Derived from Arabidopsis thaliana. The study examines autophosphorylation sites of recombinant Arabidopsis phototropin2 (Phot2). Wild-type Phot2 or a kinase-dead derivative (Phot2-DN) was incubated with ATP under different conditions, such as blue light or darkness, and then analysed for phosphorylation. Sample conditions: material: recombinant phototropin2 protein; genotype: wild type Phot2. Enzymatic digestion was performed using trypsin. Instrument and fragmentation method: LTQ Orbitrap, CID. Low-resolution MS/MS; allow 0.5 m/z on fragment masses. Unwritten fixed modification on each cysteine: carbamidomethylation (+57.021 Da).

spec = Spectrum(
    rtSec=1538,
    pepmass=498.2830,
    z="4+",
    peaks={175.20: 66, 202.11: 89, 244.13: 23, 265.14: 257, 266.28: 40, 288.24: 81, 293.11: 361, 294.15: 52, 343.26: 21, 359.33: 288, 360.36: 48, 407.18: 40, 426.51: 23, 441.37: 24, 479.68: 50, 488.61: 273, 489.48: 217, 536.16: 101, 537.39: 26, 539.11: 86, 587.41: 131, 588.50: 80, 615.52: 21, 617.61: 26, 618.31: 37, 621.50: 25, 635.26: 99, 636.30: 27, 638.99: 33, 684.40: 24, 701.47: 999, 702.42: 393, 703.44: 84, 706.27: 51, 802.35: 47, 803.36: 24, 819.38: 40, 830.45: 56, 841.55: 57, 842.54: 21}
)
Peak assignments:
539.11	y9²⁺
638.99	y11²⁺ +TV
488.61	y13³⁺ +GE
441.37	b4
265.14	b5²⁺ +S
293.11	b6²⁺ +G
Proposed peptide: KIQASGETVGLHHFKPIK
Confidence: toss-up, 60%
Observed mass: 1989.103 Da